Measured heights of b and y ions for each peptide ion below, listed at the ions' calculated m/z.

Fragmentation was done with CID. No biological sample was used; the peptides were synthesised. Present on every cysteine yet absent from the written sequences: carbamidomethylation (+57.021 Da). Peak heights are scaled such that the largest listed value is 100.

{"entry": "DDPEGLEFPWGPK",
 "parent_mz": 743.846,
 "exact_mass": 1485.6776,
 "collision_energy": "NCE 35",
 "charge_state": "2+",
 "peak_list": [[231.061, 1, "b2"], [244.166, 1, "y2"], [301.187, 1, "y3"], [328.114, 1, "b3"], [366.197, 1, "y6^2+"], [457.157, 2, "b4"], [487.261, 2, "y8^2+"], [487.266, 2, "y4"], [514.178, 3, "b5"], [580.293, 1, "y10^2+"], [584.319, 12, "y5"], [627.262, 24, "b6"], [628.819, 100, "y11^2+"], [686.333, 1, "y12^2+"], [731.388, 19, "y6"], [756.305, 12, "b7"], [860.430, 26, "y7"], [903.373, 9, "b8"], [973.514, 4, "y8"], [1000.426, 4, "b9"], [1030.536, 10, "y9"], [1159.578, 1, "y10"], [1186.505, 2, "b10"], [1243.527, 1, "b11"], [1256.631, 1, "y11"], [1340.579, 1, "b12"]]}

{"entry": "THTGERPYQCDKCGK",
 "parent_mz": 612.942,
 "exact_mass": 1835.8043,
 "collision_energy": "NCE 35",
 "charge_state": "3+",
 "peak_list": [[204.134, 2, "y2"], [239.114, 20, "b2"], [304.147, 2, "y5^2+"], [340.162, 2, "b3"], [341.667, 1, "b6^2+"], [364.165, 2, "y3"], [397.183, 1, "b4"], [471.725, 2, "b8^2+"], [492.260, 9, "y4"], [526.226, 1, "b5"], [535.754, 1, "b9^2+"], [578.250, 3, "y9^2+"], [607.287, 78, "y5"], [656.300, 1, "y10^2+"], [682.327, 4, "b6"], [720.822, 3, "y11^2+"], [737.331, 8, "b12^2+"], [749.332, 41, "y12^2+"], [767.317, 4, "y6"], [799.856, 100, "y13^2+"], [817.346, 1, "b13^2+"], [868.386, 5, "y14^2+"], [1345.559, 1, "b11"]]}

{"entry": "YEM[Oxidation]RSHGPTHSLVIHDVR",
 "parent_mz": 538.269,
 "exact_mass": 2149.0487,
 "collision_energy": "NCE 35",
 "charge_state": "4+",
 "peak_list": [[175.119, 9, "y1"], [176.096, 1, "y4^3+"], [195.111, 3, "y3^2+"], [263.640, 21, "y4^2+"], [274.118, 81, "b6^3+"], [274.187, 81, "y2"], [293.113, 6, "b2"], [293.126, 6, "b7^3+"], [313.519, 3, "y8^3+"], [320.182, 15, "y5^2+"], [325.476, 2, "b8^3+"], [342.145, 4, "b5^2+"], [359.159, 4, "b9^3+"], [359.205, 4, "y9^3+"], [369.716, 6, "y6^2+"], [389.214, 17, "y3"], [404.845, 7, "b10^3+"], [410.674, 11, "b6^2+"], [425.239, 13, "y11^3+"], [426.259, 8, "y7^2+"], [433.856, 20, "b11^3+"], [439.185, 20, "b7^2+"], [440.149, 6, "b3"], [444.246, 30, "y12^3+"], [469.775, 11, "y8^2+"], [471.551, 27, "b12^3+"], [489.932, 10, "y13^3+"], [504.574, 18, "b13^3+"], [518.943, 5, "y14^3+"], [526.273, 100, "y4"], [542.268, 1, "b14^3+"], [587.955, 7, "b15^3+"], [588.828, 7, "y10^2+"], [606.764, 18, "b10^2+"], [626.297, 2, "b16^3+"], [637.354, 14, "y11^2+"], [639.357, 42, "y5"], [650.280, 17, "b11^2+"], [659.320, 11, "b17^3+"], [665.865, 13, "y12^2+"], [706.822, 27, "b12^2+"], [734.394, 10, "y13^2+"], [738.426, 16, "y6"], [756.357, 46, "b13^2+"], [812.899, 31, "b14^2+"], [820.341, 10, "b6"], [851.510, 5, "y7"], [877.362, 11, "b7"], [881.428, 2, "b15^2+"], [929.479, 8, "y16^2+"], [938.542, 2, "y8"], [974.415, 1, "b8"], [1075.463, 1, "b9"], [1075.601, 1, "y9"]]}

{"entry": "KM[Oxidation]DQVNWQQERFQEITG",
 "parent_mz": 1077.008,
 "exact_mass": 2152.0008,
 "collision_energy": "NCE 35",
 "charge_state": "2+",
 "peak_list": [[391.165, 9, "b3"], [419.214, 1, "y4"], [490.246, 2, "y8^2+"], [519.223, 2, "b4"], [547.272, 2, "y5"], [554.275, 5, "y9^2+"], [618.292, 8, "b5"], [618.304, 8, "y10^2+"], [652.290, 1, "b10^2+"], [694.341, 2, "y6"], [711.344, 2, "y11^2+"], [730.341, 3, "b11^2+"], [732.334, 5, "b6"], [768.365, 5, "y12^2+"], [803.875, 6, "b12^2+"], [850.442, 37, "y7"], [867.904, 20, "b13^2+"], [918.414, 12, "b7"], [932.426, 47, "b14^2+"], [939.442, 7, "y15^2+"], [979.484, 23, "y8"], [988.968, 100, "b15^2+"], [1012.960, 22, "y16^2+"], [1039.492, 43, "b16^2+"], [1046.472, 28, "b8"], [1107.543, 20, "y9"], [1174.531, 5, "b9"], [1235.601, 20, "y10"], [1303.574, 11, "b10"], [1421.681, 24, "y11"], [1459.675, 6, "b11"], [1535.724, 37, "y12"], [1606.743, 6, "b12"], [1634.792, 8, "y13"], [1734.802, 1, "b13"], [1762.851, 32, "y14"], [1863.844, 1, "b14"], [1877.878, 12, "y15"]]}